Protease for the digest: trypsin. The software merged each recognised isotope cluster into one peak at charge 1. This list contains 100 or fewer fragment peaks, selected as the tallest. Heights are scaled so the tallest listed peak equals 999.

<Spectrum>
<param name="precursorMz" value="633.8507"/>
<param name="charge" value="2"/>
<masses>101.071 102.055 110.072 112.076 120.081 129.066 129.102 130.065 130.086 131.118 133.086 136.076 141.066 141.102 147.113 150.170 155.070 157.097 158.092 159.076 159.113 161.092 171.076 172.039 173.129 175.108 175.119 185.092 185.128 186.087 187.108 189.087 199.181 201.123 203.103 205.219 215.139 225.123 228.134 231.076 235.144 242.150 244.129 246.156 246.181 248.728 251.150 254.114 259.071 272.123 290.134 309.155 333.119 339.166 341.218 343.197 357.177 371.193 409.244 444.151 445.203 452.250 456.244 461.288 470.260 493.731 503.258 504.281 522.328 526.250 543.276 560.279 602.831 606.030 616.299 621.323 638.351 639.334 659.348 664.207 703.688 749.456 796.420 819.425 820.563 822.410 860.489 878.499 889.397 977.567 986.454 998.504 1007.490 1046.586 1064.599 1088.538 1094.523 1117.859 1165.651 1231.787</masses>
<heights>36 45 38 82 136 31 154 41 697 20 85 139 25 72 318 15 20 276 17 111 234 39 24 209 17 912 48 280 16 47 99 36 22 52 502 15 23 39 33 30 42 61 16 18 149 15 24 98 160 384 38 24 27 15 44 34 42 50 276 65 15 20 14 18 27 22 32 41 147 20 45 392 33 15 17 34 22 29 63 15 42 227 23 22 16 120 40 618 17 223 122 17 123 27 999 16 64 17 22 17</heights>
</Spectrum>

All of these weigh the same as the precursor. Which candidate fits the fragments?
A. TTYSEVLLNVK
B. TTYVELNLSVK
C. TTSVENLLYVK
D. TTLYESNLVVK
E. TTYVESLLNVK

C. Count the b and y ions that match: 5 for A, 5 for B, 11 for C, 5 for D and 5 for E.

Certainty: high, 99%
Assigned peaks: imm E (102.055) | y1-H2O (129.102) | y1-NH3 (130.086) | imm Y (136.076) | y1 (147.113) | SV-CO internal (159.113) | TS-CO internal (161.092) | TS-H2O internal (171.076) | a2 (175.108) | b2-H2O (185.092) | SV internal (187.108) | TS internal (189.087) | b2 (203.103) | NL internal (228.134) | y2 (246.181) | b3-H2O (272.123) | b3 (290.134) | ENL-H2O internal (339.166) | NLL internal (341.218) | ENL internal (357.177) | b4-H2O (371.193) | y3 (409.244) | VENL internal (456.244) | ENLL internal (470.260) | NLLY internal (504.281) | y4 (522.328) | y6 (749.456) | y7-H2O (860.489) | y7 (878.499) | y8 (977.567) | y9-H2O (1046.586) | y9 (1064.599) | y10 (1165.651)